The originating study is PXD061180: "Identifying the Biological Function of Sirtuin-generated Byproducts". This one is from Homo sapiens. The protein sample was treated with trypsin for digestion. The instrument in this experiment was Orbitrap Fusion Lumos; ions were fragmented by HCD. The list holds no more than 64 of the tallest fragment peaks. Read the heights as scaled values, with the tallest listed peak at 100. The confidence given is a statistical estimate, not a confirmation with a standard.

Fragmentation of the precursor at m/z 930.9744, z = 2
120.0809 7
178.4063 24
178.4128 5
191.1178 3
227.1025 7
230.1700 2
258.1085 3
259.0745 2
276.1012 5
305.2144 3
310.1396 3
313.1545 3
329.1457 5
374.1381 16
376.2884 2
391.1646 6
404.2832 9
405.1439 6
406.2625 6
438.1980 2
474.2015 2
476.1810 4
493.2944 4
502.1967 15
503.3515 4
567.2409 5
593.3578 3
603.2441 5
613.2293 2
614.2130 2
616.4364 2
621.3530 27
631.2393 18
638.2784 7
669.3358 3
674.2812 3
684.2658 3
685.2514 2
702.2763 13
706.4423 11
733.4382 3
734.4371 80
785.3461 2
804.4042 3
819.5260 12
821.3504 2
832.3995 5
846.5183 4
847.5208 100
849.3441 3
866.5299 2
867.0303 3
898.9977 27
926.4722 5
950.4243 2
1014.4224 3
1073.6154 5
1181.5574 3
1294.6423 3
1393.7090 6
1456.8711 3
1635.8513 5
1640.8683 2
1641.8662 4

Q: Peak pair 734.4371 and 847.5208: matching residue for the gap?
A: Gap of 113.0837 observed, consistent with residue mass 113.0841 for leucine or isoleucine (L/I).

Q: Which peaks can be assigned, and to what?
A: y2 +FF 313.1545 | y8 1014.4224 | b1 +[+304.2071]-T 406.2625 | b2 +S 493.2944 | b3 +Q 621.3530 | b4 +L 734.4371 | b5 +I 847.5208 | b7 +PE 1073.6154 | y8-CH4SO 950.4243 | a3 593.3578 | a4 706.4423 | a5 819.5260 | int PE 227.1025 | int QE 258.1085 | int M[+15.9949]Q 276.1012 | int QEA 329.1457 | int PEM[+15.9949] 374.1381 | int EM[+15.9949]Q 405.1439 | int M[+15.9949]QEA 476.1810 | int PEM[+15.9949]Q 502.1967 | int PEM[+15.9949]QE 631.2393 | int PEM[+15.9949]QEA 702.2763 | F immonium 120.0809 | cleaved tag 305.2144

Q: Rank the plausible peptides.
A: [+304.2071]-TSQLIPEM[+15.9949]QEAFF 99%

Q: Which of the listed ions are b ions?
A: b1, b2, b3, b4, b5 and b7.

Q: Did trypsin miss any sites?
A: Missed cleavages: none.